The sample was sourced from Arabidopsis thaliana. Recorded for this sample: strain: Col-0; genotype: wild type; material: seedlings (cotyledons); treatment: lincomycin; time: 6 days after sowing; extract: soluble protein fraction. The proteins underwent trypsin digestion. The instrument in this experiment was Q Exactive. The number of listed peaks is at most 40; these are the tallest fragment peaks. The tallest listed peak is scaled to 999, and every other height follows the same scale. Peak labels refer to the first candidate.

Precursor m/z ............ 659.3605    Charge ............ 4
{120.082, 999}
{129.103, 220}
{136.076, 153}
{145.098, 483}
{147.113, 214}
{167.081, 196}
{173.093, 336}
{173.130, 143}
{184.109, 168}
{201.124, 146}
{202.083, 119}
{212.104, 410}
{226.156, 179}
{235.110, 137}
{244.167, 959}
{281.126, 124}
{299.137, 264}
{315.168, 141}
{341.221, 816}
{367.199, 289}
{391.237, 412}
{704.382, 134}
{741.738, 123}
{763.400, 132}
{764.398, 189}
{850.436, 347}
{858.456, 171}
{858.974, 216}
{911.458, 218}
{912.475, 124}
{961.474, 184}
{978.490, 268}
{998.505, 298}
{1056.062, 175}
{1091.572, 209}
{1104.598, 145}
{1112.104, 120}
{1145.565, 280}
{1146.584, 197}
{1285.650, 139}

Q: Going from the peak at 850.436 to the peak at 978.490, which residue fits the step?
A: It works out to 128.054, which fits glutamine (Q) (residue mass 128.059).

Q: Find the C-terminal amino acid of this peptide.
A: K, lysine.

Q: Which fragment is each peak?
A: immonium F = 120.082, y1-H2O = 129.103, y1 = 147.113, internal-SI-CO = 173.130, a2 = 184.109, internal-SI = 201.124, internal-NS = 202.083, b2 = 212.104, y2-H2O = 226.156, y2 = 244.167, b3-H2O = 281.126, b3 = 299.137, internal-NSI = 315.168, y3 = 391.237, y21³⁺ = 741.738, y7 = 763.400, y8 = 850.436, y16²⁺ = 858.456, y9-NH3 = 961.474, y9 = 978.490, b21-H2O²⁺ = 1056.062, y10 = 1091.572, y21²⁺ = 1112.104, y12 = 1285.650

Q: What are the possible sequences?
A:
#1 PNSILGLSHGFLLGHLQSSGLDFPK, almost certain, 99%

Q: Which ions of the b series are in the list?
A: b2 and b3.

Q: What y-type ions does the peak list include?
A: y1, y2, y3, y7, y8, y9, y10, y12, y16 and y21.